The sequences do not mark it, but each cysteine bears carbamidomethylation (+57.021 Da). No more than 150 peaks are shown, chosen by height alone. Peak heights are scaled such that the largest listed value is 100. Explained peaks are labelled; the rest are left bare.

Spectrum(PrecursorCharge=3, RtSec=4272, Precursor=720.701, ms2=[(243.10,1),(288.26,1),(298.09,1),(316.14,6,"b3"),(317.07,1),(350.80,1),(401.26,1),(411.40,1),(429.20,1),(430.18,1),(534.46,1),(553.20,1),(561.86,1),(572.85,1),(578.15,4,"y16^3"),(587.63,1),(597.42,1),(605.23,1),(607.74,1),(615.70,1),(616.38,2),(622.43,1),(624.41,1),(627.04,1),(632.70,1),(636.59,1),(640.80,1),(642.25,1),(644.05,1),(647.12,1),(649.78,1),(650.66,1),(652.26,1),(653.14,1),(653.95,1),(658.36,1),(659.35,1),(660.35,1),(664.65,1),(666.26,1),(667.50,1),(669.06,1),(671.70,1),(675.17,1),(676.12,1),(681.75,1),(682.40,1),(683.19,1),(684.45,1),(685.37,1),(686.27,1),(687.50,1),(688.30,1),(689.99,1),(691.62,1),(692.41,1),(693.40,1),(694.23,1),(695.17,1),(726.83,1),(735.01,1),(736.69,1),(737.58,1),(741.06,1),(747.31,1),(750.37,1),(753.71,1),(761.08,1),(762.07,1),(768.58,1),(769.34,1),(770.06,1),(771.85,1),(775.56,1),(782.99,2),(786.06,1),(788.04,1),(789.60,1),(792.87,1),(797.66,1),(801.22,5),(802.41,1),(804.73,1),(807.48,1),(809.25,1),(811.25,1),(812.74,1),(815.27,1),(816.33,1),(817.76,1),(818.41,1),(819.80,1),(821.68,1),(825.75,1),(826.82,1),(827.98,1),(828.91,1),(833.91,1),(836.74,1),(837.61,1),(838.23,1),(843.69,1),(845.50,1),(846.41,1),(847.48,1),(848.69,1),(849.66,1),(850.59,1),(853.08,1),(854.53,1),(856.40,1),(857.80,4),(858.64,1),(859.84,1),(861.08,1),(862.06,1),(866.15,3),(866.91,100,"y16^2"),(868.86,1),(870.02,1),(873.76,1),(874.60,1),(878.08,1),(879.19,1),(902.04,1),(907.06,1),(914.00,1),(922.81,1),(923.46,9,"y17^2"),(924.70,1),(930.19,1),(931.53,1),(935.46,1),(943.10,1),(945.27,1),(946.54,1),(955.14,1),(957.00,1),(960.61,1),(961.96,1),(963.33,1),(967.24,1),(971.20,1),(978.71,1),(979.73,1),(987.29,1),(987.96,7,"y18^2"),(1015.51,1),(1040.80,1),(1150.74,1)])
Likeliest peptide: DAEIPAINSWKKDSSNSGKL - 0.90
Mods: none
Calculated mass: 2159.0859 Da
Intensity explained: 61%
Bond coverage: 3 of 19
From protein: Aromatic amino acid aminotransferase C56E4.03 (SPAC56E4.03, O14192)
Residues: 57-76
Organism: Schizosaccharomyces pombe
Observed mass: 2159.081 Da
Order not shown by the fragments: D1-A2, P5-L20

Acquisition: Sample origin: Schizosaccharomyces pombe OY26. The sample: strain: oy26; material: whole cell lysate; extract: in-gel digest with AspN. Peptides were produced with Asp-N as the protease. The instrument was LTQ Orbitrap Elite, and the fragmentation method was CID. Fragment m/z values are accurate only to about 0.5.